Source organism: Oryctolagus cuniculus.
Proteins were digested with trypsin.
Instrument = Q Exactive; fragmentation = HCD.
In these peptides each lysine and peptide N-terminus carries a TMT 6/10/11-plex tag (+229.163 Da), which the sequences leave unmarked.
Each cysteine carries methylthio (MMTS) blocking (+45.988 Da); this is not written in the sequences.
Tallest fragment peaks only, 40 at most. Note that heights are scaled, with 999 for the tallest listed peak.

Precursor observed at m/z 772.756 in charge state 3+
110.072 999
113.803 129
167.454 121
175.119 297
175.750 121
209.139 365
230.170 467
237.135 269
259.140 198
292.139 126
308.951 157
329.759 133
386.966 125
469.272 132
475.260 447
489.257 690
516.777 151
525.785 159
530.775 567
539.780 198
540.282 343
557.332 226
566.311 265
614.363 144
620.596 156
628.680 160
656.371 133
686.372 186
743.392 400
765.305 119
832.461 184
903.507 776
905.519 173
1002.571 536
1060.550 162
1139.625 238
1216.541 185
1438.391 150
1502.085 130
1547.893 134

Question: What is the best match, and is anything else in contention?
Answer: PVMEGPHTVHVAFAGAPITR (0.99)

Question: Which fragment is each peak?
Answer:
110.07  imm(H)
175.12  y1
209.14  VH-CO internal
230.17  intact tag
237.14  VH internal
259.14  y2-NH3
292.14  GPH internal
469.27  y4-NH3
489.26  b7²⁺
530.78  b8-H2O²⁺
539.78  b8²⁺
557.33  b3
614.36  y6
686.37  b4
743.39  b5
832.46  y8
903.51  y9
1002.57  y10
1060.55  b8-H2O
1139.63  y11

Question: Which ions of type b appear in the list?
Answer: b3, b4, b5, b7 and b8.

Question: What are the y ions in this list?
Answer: y1, y6, y8, y9, y10 and y11.